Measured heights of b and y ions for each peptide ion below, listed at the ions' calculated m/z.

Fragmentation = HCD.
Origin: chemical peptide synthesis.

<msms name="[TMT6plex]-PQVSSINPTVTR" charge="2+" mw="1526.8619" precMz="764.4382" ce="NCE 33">
<mz_array>175.119 276.167 327.223 375.235 455.282 554.350 573.336 687.378 728.414 800.462 841.498 887.495 955.541 974.527 1073.595 1153.641 1201.654 1252.710 1353.758</mz_array>
<intensity_array>1.000 0.220 0.040 0.090 0.860 0.620 0.400 0.250 0.500 0.140 0.510 0.510 0.980 0.740 0.330 0.110 0.150 0.100 0.170</intensity_array>
<label>"y(1)" "y(2)" "b(1)" "y(3)" "b(2)" "b(3)" "y(5)" "y(6)" "b(5)" "y(7)" "b(6)" "y(8)" "b(7)" "y(9)" "y(10)" "b(9)" "y(11)" "b(10)" "b(11)"</label>
</msms>

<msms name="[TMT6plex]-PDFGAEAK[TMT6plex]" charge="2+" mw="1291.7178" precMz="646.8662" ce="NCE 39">
<mz_array>376.276 442.250 447.313 576.355 589.318 646.340 704.414 717.377 846.419 851.482 917.457 966.509</mz_array>
<intensity_array>0.410 1.000 0.450 0.190 0.160 0.490 0.280 0.170 0.290 0.440 0.100 0.080</intensity_array>
<label>"y(1)" "b(2)" "y(2)" "y(3)" "b(3)" "b(4)" "y(5)" "b(5)" "b(6)" "y(6)" "b(7)" "y(7)"</label>
</msms>

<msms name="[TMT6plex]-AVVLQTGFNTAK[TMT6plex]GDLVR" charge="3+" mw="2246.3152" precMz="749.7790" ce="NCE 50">
<mz_array>175.119 274.187 301.207 387.271 400.276 499.344 502.298 559.320 612.428 740.487 841.534 898.556 916.578 987.615 1088.662</mz_array>
<intensity_array>0.540 0.060 1.000 0.400 1.000 0.780 0.020 0.050 0.260 0.080 0.020 0.020 0.010 0.020 0.010</intensity_array>
<label>"y(1)" "y(2)" "b(1)" "y(3)" "b(2)" "b(3)" "y(4)" "y(5)" "b(4)" "b(5)" "b(6)" "b(7)" "y(6)" "y(7)" "y(8)"</label>
</msms>

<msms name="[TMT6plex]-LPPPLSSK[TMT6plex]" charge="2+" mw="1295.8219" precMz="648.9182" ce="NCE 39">
<mz_array>343.254 376.276 380.742 429.268 440.307 463.308 477.795 550.340 663.424 760.477 857.529 954.582</mz_array>
<intensity_array>0.820 0.100 0.190 1.000 0.090 0.130 0.410 0.300 0.090 0.430 0.380 0.510</intensity_array>
<label>"b(1)" "y(1)" "y(5)(2+)" "y(6)(2+)" "b(2)" "y(2)" "y(7)(2+)" "y(3)" "y(4)" "y(5)" "y(6)" "y(7)"</label>
</msms>

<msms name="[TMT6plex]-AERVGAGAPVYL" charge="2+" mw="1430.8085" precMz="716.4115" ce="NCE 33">
<mz_array>132.102 295.165 301.207 407.243 430.250 435.753 471.272 491.286 519.798 562.324 569.333 586.351 650.864 685.419 813.478 870.500 941.537 1002.573 1131.616 1137.658 1300.721</mz_array>
<intensity_array>0.010 0.400 0.030 0.020 0.030 0.050 0.220 0.140 0.520 0.010 1.000 0.020 0.700 0.010 0.010 0.030 0.190 0.020 0.020 0.160 0.010</intensity_array>
<label>"y(1)" "y(2)" "b(1)" "b(6)(2+)" "b(2)" "b(7)(2+)" "b(8)(2+)" "y(4)" "b(9)(2+)" "y(5)" "b(10)(2+)" "b(3)" "b(11)(2+)" "b(4)" "b(6)" "b(7)" "b(8)" "y(10)" "y(11)" "b(10)" "b(11)"</label>
</msms>

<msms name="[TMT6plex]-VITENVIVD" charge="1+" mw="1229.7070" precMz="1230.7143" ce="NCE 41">
<mz_array>329.239 442.323 543.370 672.413 786.456 885.524</mz_array>
<intensity_array>1.000 0.520 0.310 0.560 0.630 0.090</intensity_array>
<label>"b(1)" "b(2)" "b(3)" "b(4)" "b(5)" "b(6)"</label>
</msms>

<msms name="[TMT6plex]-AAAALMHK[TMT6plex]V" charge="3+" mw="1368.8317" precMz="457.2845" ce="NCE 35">
<mz_array>301.207 306.705 372.244 428.767 443.282 448.255 464.286 475.344 514.319 612.403 627.403 743.444 758.443 856.528</mz_array>
<intensity_array>0.180 0.360 0.330 0.020 0.290 0.040 0.010 0.650 1.000 0.380 0.740 0.120 0.290 0.020</intensity_array>
<label>"b(1)" "y(3)(2+)" "b(2)" "y(5)(2+)" "b(3)" "b(7)(2+)" "y(6)(2+)" "y(2)" "b(4)" "y(3)" "b(5)" "y(4)" "b(6)" "y(5)"</label>
</msms>

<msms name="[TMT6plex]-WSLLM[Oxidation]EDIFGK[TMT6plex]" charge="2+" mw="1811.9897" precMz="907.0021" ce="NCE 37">
<mz_array>376.276 416.250 433.297 503.282 580.366 616.366 693.450 729.450 808.477 876.485 937.519 1005.528 1084.555 1120.555 1197.639 1233.639 1380.707 1397.755</mz_array>
<intensity_array>0.406 0.906 0.906 0.969 0.875 1.000 1.000 0.844 0.406 0.062 0.344 0.031 0.062 0.219 0.031 0.062 0.031 0.062</intensity_array>
<label>"y(1)" "b(1)" "y(2)" "b(2)" "y(3)" "b(3)" "y(4)" "b(4)" "y(5)" "b(5)" "y(6)" "b(6)" "y(7)" "b(7)" "y(8)" "b(8)" "b(9)" "y(10)"</label>
</msms>

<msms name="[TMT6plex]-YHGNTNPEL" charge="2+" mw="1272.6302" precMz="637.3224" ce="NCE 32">
<mz_array>261.145 351.182 358.197 393.234 401.706 441.209 458.727 472.240 507.254 530.292 571.775 587.314 701.357 802.405 881.411 916.447</mz_array>
<intensity_array>0.060 0.150 0.940 0.040 0.140 0.040 0.850 0.050 0.230 0.160 0.230 0.070 0.140 0.140 0.010 1.000</intensity_array>
<label>"y(2)" "b(4)(2+)" "y(3)" "b(1)" "b(5)(2+)" "y(8)(2+)" "b(6)(2+)" "y(4)" "b(7)(2+)" "b(2)" "b(8)(2+)" "b(3)" "b(4)" "b(5)" "y(8)" "b(6)"</label>
</msms>

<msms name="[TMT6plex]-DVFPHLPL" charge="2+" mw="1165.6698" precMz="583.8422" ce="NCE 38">
<mz_array>229.155 342.239 345.197 413.226 444.266 469.768 591.334 688.387 825.446 938.530</mz_array>
<intensity_array>0.650 0.030 0.070 0.390 0.210 0.020 1.000 0.150 0.210 0.030</intensity_array>
<label>"y(2)" "y(3)" "b(1)" "b(5)(2+)" "b(2)" "b(6)(2+)" "b(3)" "b(4)" "b(5)" "b(6)"</label>
</msms>

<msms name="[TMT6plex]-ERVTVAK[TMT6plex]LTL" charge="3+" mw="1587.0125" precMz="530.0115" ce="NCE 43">
<mz_array>132.102 233.150 258.161 307.695 346.234 358.219 359.213 407.753 437.302 614.382 615.411 621.900 678.442 703.492 715.430 774.529 814.498 873.597 885.536 974.645 1073.713</mz_array>
<intensity_array>0.297 0.670 1.000 0.088 0.022 0.352 0.308 0.220 0.044 0.330 0.165 0.483 0.066 0.308 0.352 0.439 0.132 0.110 0.417 0.088 0.066</intensity_array>
<label>"y(1)" "y(2)" "b(2)(2+)" "b(3)(2+)" "y(3)" "b(4)(2+)" "b(1)" "b(5)(2+)" "y(6)(2+)" "b(3)" "y(9)(2+)" "b(7)(2+)" "b(8)(2+)" "y(4)" "b(4)" "y(5)" "b(5)" "y(6)" "b(6)" "y(7)" "y(8)"</label>
</msms>

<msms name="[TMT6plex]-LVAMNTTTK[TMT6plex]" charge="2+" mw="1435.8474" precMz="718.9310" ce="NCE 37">
<mz_array>343.254 376.276 442.323 477.323 513.360 578.371 644.400 679.419 758.443 793.462 859.491 924.502 960.539 995.539 1061.586 1094.608</mz_array>
<intensity_array>0.920 1.000 0.630 0.270 0.510 0.290 0.200 0.220 0.190 0.300 0.100 0.180 0.100 0.360 0.050 0.190</intensity_array>
<label>"b(1)" "y(1)" "b(2)" "y(2)" "b(3)" "y(3)" "b(4)" "y(4)" "b(5)" "y(5)" "b(6)" "y(6)" "b(7)" "y(7)" "b(8)" "y(8)"</label>
</msms>

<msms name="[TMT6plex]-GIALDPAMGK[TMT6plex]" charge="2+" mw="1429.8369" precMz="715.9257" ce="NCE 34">
<mz_array>287.192 376.276 400.276 433.297 471.313 564.338 584.397 635.375 699.424 732.428 847.455 867.514 960.539 998.554 1031.576 1144.660</mz_array>
<intensity_array>0.100 0.230 0.180 0.130 0.200 0.090 0.130 0.030 0.920 1.000 0.110 0.050 0.040 0.050 0.060 0.020</intensity_array>
<label>"b(1)" "y(1)" "b(2)" "y(2)" "b(3)" "y(3)" "b(4)" "y(4)" "b(5)" "y(5)" "y(6)" "b(7)" "y(7)" "b(8)" "y(8)" "y(9)"</label>
</msms>

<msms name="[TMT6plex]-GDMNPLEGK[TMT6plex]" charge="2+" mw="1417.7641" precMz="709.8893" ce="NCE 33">
<mz_array>287.192 376.276 386.742 402.219 433.297 533.259 562.340 647.302 675.424 744.355 772.477 857.439 886.520 986.481 1017.560 1043.503 1132.587</mz_array>
<intensity_array>0.120 0.200 0.020 1.000 0.880 0.300 0.330 0.930 0.090 0.120 0.770 0.130 0.110 0.230 0.150 0.040 0.030</intensity_array>
<label>"b(1)" "y(1)" "y(5)(2+)" "b(2)" "y(2)" "b(3)" "y(3)" "b(4)" "y(4)" "b(5)" "y(5)" "b(6)" "y(6)" "b(7)" "y(7)" "b(8)" "y(8)"</label>
</msms>